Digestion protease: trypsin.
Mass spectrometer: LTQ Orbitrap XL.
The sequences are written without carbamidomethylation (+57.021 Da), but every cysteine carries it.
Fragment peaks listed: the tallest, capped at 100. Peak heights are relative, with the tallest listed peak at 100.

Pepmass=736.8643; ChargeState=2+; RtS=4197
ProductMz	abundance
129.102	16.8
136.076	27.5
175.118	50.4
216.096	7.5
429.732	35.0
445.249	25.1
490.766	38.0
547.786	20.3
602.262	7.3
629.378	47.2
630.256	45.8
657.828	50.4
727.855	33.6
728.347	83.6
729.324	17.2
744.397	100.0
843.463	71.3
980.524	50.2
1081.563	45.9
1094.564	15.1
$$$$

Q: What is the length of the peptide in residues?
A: A total of 14 residues.

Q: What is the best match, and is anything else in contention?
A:
1) SAGYNHVDLAAAQR | 99%

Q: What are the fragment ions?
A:
* 744.40 = y7
* 728.35 = precursor-NH3^2+
* 843.46 = y8
* 657.83 = y12^2+
* 175.12 = y1
* 980.52 = y9
* 630.26 = b6
* 490.77 = y9^2+
* 727.86 = precursor-H2O^2+
* 136.08 = immonium Y
* 445.25 = y4
* 547.79 = y10^2+
* 729.32 = b7
* 1094.56 = y10
* 216.10 = b3
* 602.26 = a6

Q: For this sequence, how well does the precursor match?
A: Error -1.9 ppm vs. calculated m/z 736.8657.